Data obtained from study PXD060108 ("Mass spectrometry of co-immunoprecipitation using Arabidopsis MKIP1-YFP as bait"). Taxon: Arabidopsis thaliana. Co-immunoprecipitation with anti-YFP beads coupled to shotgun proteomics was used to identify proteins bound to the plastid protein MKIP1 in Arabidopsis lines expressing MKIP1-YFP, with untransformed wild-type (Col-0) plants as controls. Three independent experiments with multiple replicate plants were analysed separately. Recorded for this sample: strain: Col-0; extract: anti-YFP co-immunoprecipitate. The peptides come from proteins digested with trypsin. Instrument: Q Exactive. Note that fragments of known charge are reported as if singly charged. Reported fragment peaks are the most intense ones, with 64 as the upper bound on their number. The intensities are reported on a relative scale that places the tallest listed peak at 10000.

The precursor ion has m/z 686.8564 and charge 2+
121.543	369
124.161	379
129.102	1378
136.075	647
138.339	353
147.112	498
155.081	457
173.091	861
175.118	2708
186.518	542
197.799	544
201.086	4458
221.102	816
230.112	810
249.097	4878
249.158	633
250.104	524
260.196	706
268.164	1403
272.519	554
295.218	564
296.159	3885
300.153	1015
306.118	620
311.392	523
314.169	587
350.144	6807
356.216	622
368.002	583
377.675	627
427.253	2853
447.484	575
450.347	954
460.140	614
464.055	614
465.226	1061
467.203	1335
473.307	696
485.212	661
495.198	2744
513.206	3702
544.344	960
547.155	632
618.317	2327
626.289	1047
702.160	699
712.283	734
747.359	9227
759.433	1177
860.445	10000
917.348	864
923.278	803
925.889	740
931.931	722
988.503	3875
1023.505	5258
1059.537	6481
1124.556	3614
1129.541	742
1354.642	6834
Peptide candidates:
- EAIADNSQAAAALK, confident, 99%
Modified residues: none
Mass error: -0.8 ppm
Matched intensity: 24%
Cleavages seen: 8 of 13
Order not shown by the fragments: E1-A2, D5-N6, S7-Q8
Identified fragments: y11 (1059.537); b2 (201.086); b3-H2O (296.159); y10 (988.503); y1-H2O (129.102); y8 (759.433); IAD internal (300.153); y6 (544.344); a2 (173.091); y2 (260.196); y5 (473.307); b3 (314.169); y1 (147.112)